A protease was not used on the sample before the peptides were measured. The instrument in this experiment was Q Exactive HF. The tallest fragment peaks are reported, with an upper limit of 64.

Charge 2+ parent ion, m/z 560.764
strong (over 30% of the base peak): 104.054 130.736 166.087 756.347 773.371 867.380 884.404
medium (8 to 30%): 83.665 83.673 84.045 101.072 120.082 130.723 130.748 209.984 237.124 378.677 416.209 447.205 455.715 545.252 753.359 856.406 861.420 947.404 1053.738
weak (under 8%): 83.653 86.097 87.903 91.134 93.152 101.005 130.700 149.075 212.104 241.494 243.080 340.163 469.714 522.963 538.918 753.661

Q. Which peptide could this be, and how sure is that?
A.
* MQREPNQAF, probability 99%

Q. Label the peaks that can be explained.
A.
84.045 immonium E-H2O
101.072 immonium Q
104.054 immonium M
120.082 immonium F
166.087 y1
212.104 PN internal
237.124 y2
243.080 b2-NH3
340.163 PNQ internal
378.677 b6^2
416.209 b3
469.714 b8-NH3^2
545.252 b4
756.347 b6
856.406 a7
861.420 y7
867.380 b7-NH3
884.404 b7

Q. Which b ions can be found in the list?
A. b3, b4, b6 and b7.

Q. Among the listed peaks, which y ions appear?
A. y1, y2 and y7.